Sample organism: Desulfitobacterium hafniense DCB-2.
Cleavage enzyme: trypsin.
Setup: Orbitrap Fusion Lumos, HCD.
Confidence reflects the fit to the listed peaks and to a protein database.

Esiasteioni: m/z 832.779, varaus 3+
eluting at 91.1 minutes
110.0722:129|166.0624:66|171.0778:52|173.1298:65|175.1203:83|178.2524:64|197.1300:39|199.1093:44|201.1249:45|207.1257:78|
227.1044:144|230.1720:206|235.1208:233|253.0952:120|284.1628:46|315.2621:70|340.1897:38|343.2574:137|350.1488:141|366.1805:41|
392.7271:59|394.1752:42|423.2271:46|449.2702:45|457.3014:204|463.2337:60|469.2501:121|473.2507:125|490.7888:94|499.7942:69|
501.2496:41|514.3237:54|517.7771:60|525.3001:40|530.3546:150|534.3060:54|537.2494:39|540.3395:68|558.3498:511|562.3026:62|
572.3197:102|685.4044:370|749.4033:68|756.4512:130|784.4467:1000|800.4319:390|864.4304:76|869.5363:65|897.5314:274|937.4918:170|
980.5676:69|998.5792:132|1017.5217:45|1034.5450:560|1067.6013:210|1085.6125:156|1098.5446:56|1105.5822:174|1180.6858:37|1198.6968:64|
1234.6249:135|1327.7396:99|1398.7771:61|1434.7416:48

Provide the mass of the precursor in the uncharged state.
2495.315 Da, i.e. (m/z − 1.00728) × 3.

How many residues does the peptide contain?
Its length is 20 residues.

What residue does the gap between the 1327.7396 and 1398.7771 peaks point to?
The observed gap, 71.0375, agrees with the residue mass of alanine (A), 71.0371.

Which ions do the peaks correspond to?
b5 (784.4467), y9-CH4SO (1034.5450), b3 (558.3498), y7-CH4SO (800.4319), y6-CH4SO (685.4044), b6 (897.5314), PH internal (235.1208), b8-H2O (1067.6013), whole tag (230.1720), b2 (457.3014), y10-CH4SO (1105.5822), y8-CH4SO (937.4918), b8 (1085.6125), a3 (530.3546), PE internal (227.1044), PHD internal (350.1488), b1 (343.2574), y11-CH4SO (1234.6249), b7 (998.5792), a5 (756.4512), Imm-H (110.0722), y4-CH4SO (473.2507), y8-CH4SO^2 (469.2501), HD internal (253.0952), y5-CH4SO (572.3197), b10 (1327.7396), y1 (175.1203), PH-CO internal (207.1257), y7 (864.4304), a1 (315.2621), b7-H2O (980.5676), b3-H2O (540.3395), y6 (749.4033), SL-CO internal (173.1298), a6 (869.5363), b9 (1198.6968), PHDLV internal (562.3026), b11 (1398.7771), PHDL internal (463.2337), y9 (1098.5446), y13-CH4SO (1434.7416), SL internal (201.1249), TP internal (199.1093), y8^2 (501.2496), HDL internal (366.1805), y4 (537.2494), PEI internal (340.1897), b9-H2O (1180.6858)

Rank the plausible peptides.
1) (tmt)-INTPEITSLEAPHDLVSQM(ox)R, probability 0.99